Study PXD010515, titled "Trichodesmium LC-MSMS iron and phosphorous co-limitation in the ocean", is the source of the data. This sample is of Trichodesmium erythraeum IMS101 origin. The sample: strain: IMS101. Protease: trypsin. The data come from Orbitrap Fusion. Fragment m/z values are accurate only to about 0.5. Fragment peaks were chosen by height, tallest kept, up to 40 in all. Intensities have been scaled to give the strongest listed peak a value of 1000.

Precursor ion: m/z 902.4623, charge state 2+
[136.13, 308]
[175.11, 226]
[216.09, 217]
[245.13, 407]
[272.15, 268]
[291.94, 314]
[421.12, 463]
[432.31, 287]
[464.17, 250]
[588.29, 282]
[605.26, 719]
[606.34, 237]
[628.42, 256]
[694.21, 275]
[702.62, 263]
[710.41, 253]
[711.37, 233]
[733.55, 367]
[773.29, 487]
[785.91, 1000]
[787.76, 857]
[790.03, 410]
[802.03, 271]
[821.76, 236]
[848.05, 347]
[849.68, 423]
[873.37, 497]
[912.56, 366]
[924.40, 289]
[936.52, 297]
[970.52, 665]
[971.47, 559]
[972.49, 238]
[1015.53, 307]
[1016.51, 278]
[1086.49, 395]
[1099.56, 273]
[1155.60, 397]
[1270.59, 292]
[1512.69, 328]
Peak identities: [(175.11, "y1 +R"), (272.15, "y2 +P"), (710.41, "y6"), (873.37, "y7 +Y"), (970.52, "y8 +P"), (1155.60, "y10 +GQ"), (1512.69, "y13 +PFL"), (291.94, "b2 +YQ")]
Peptide: YQPFLGQPYPINNPR - almost certain, 99%
Mods: none
Molecular formula: C85H122N22O22
Mass error: -0.2 ppm
Cleavages seen: 7 of 14
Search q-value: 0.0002
Organism: Trichodesmium erythraeum
Residues whose order the peaks leave open: Y1-Q2, P3-L5, G6-Q7, P10-N13